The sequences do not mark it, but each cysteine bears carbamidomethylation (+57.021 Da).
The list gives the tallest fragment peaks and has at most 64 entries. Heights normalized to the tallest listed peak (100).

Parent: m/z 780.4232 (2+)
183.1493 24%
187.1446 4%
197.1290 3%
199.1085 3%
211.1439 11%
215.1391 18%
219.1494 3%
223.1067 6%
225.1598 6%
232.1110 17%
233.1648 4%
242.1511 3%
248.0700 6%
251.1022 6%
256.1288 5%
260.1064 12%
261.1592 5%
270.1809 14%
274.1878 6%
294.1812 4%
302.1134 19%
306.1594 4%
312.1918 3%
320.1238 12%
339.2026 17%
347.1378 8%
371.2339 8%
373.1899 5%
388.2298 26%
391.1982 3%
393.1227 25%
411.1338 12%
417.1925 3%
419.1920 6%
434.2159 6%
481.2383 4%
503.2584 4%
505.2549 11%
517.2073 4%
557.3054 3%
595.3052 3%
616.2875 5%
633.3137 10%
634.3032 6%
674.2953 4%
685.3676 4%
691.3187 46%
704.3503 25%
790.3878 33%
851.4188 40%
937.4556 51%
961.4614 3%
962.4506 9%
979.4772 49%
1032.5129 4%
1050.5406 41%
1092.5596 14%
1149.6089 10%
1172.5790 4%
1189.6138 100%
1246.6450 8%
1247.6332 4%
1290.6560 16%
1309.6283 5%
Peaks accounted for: 274.1878 y2 +VR; 434.2159 y3 +C; 505.2549 y4 +A; 633.3137 y5 +Q; 704.3503 y6 +A; 851.4188 y7 +F; 979.4772 y8 +Q; 1092.5596 y9 +I; 1189.6138 y10 +P; 595.3052 y10^2+; 1290.6560 y11 +T; 270.1809 b3 +GVI; 417.1925 y3-NH3; 616.2875 y5-NH3; 962.4506 y8-NH3; 1172.5790 y10-NH3; 294.1812 int(ITP-H2O); 312.1918 int(ITP); 339.2026 int(PIQ); 557.3054 int(PIQFA); 685.3676 int(PIQFAQ)
Best match: GVITPIQFAQACVR (99%)
Modifications: only the fixed ones
Molecular formula: C69H114N20O19S
Mass error: +1.8 ppm
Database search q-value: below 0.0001
Likely interfering peptide: YSCVLFVGMDNVR, charge 2, m/z 780.37; its peaks: 251.1022 b2; 388.2298 y3; 411.1338 b3; 503.2584 y4; 691.3187 y6; 790.3878 y7; 937.4556 y8; 1050.5406 y9; 1149.6089 y10

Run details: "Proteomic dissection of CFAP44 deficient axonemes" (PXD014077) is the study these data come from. The sample was obtained from Leishmania mexicana MHOM/GT/2001/U1103. Protein cleavage by trypsin. Instrument and fragmentation method: Q Exactive, HCD.